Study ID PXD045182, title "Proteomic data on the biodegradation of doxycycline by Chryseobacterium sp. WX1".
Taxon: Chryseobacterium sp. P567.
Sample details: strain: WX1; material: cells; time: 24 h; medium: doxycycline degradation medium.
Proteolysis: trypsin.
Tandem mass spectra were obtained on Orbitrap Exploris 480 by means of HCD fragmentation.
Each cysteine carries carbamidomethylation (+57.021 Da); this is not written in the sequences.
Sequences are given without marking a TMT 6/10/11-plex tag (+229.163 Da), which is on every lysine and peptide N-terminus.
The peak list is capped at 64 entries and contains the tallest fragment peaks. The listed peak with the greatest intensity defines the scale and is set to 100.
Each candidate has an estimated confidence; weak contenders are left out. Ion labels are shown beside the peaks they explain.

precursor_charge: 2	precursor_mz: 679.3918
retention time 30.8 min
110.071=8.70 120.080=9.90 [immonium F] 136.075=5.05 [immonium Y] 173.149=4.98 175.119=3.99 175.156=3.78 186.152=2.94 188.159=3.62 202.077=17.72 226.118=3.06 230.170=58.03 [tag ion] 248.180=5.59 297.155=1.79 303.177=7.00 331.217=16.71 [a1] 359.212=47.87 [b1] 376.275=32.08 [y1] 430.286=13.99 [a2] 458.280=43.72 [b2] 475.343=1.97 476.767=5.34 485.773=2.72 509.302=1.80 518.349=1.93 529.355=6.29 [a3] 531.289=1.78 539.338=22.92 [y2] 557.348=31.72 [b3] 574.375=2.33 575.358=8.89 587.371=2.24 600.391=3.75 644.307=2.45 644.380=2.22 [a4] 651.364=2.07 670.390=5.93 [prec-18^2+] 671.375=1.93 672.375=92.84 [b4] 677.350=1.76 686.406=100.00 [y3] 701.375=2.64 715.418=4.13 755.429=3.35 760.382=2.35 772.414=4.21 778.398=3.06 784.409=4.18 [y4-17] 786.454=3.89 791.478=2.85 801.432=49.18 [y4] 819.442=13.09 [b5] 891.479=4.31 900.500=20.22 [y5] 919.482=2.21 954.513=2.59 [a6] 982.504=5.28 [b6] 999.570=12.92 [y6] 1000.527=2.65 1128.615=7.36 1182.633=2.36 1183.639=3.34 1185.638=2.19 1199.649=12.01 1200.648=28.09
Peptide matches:
  EVVN(+0.98)FYK (prob. 99%)
Chemical formula: C59[13C]8H102N10[15N]2O17
Matched intensity: 75%
Precursor neutral mass: 1356.769 Da
Order not fixed by the main ion series: none